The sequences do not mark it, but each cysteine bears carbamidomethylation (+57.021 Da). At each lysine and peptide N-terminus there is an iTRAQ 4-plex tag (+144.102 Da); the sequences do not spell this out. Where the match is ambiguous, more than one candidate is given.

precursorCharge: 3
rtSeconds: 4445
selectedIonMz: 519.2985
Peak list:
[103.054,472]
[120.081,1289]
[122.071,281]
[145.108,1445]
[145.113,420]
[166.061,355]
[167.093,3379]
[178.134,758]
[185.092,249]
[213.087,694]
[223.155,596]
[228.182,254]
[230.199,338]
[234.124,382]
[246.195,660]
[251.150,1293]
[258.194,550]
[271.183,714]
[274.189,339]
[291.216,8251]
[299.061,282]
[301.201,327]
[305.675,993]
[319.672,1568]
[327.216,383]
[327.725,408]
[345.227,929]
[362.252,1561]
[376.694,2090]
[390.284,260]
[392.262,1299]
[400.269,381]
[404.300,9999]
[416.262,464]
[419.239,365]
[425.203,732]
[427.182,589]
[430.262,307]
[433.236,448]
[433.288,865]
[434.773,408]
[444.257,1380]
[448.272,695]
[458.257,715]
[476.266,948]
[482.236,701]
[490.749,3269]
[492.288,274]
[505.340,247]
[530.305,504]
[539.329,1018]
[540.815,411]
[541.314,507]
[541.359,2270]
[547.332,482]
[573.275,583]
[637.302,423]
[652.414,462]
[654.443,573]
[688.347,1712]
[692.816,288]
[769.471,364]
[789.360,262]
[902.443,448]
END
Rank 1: ISMPDVDLHLK
Chance of being right: 0.99
Calculated monoisotopic mass: 1554.8683 Da | Mass error: +3.4 ppm | Matched intensity: 53% | Bonds covered: 10 of 10 | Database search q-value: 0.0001 | Protein match: Neuroblast differentiation-associated protein AHNAK (AHNAK, Q09666) | Neutral mass: 1554.874 Da | Order taken from the database: none
Assigned peaks: [(291.216, "y1"), (404.300, "y2"), (541.359, "y3"), (271.183, "y3++"), (654.443, "y4"), (327.725, "y4++"), (769.471, "y5"), (434.773, "y6++"), (492.288, "y7++"), (540.815, "y8++"), (258.194, "b1"), (345.227, "b2"), (476.266, "b3"), (688.347, "b5"), (902.443, "b7"), (274.189, "y1-NH3"), (327.216, "b2-H2O"), (458.257, "b3-H2O"), (230.199, "a1"), (448.272, "a3"), (185.092, "internal PD-CO"), (213.087, "internal PD"), (223.155, "internal LH-CO"), (251.150, "internal LH"), (427.182, "internal PDVD"), (541.314, "y8++ isotope")]

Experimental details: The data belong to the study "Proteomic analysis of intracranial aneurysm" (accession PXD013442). Source organism: Homo sapiens. Sample conditions: material: brain vessel tissue; groups in itraq mix: control and three intracranial aneurysm subgroups (pooled). The digesting enzyme was trypsin. MS instrument: LTQ Orbitrap | fragmentation: HCD.